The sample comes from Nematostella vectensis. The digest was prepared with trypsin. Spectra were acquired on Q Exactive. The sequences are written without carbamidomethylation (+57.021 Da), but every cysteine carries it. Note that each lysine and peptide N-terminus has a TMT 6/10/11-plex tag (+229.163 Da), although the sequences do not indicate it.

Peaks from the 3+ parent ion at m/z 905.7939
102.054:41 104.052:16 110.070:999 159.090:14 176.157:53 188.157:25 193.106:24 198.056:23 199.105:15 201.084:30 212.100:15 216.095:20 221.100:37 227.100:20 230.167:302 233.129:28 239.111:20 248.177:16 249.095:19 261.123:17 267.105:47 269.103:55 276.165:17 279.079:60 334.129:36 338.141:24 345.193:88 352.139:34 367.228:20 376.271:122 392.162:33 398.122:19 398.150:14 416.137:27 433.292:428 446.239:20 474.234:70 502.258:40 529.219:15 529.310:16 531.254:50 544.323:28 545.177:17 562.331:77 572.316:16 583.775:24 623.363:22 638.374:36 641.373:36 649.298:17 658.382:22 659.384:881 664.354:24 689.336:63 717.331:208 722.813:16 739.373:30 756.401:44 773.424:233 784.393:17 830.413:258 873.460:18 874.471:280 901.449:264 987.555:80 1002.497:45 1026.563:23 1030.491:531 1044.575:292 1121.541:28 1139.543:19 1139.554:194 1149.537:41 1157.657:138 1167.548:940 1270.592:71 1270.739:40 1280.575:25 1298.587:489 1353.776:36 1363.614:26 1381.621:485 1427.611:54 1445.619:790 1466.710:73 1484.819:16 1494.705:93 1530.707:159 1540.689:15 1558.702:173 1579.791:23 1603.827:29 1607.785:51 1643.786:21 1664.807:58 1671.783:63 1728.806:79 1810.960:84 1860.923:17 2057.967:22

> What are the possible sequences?
1. DEGWLAEHMM[Oxidation]ILGLTNPEGK (secure, 98%)

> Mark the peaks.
{"376.271": "y(1)", "433.292": "y(2)", "562.331": "y(3)", "659.384": "y(4)", "773.424": "y(5)", "874.471": "y(6)", "987.555": "y(7)", "1044.575": "y(8)", "1157.657": "y(9)", "1270.739": "y(10)", "345.193": "b(1)", "474.234": "b(2)", "531.254": "b(3)", "717.331": "b(4)", "830.413": "b(5)", "901.449": "b(6)", "1030.491": "b(7)", "1167.548": "b(8)", "1298.587": "b(9)", "1445.619": "b(10)", "1558.702": "b(11)", "1671.783": "b(12)", "1728.806": "b(13)", "544.323": "y(3)-H2O", "641.373": "y(4)-H2O", "756.401": "y(5)-NH3", "1026.563": "y(8)-H2O", "1353.776": "y(11)-CH4SO", "1484.819": "y(12)-CH4SO", "1149.537": "b(8)-H2O", "1280.575": "b(9)-H2O", "1381.621": "b(10)-CH4SO", "1427.611": "b(10)-H2O", "1494.705": "b(11)-CH4SO", "1540.689": "b(11)-H2O", "1607.785": "b(12)-CH4SO", "1664.807": "b(13)-CH4SO", "446.239": "a(2)", "689.336": "a(4)", "873.460": "a(6)", "1002.497": "a(7)", "1139.554": "a(8)", "1270.592": "a(9)", "1530.707": "a(11)", "1643.786": "a(12)", "199.105": "PE-CO internal", "201.084": "AE internal", "212.100": "NP internal", "216.095": "TN internal", "227.100": "PE internal", "233.129": "M[Oxidation]I-CO internal", "239.111": "EH-CO internal", "249.095": "EH-H2O internal", "261.123": "M[Oxidation]I internal", "267.105": "EH internal", "269.103": "HM internal", "279.079": "MM[Oxidation] internal", "338.141": "AEH internal", "392.162": "MM[Oxidation]I internal", "416.137": "HMM[Oxidation] internal", "529.219": "HMM[Oxidation]I internal", "545.177": "EHMM[Oxidation] internal", "102.054": "immonium E", "104.052": "immonium M", "110.070": "immonium H", "159.090": "immonium W", "230.167": "cleaved tag"}

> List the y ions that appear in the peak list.
y1, y2, y3, y4, y5, y6, y7, y8, y9 and y10.

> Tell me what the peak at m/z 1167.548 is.
m/z: 1167.548 | Ion: b(8) | Description: the first 8 residues (DEGWLAEH), charge 1+

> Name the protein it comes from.
phosphoenolpyruvate carboxykinase (GTP) (NEMVEDRAFT_v1g166171, A7S417), residues 253 to 272.

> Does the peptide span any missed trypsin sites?
Count: 0.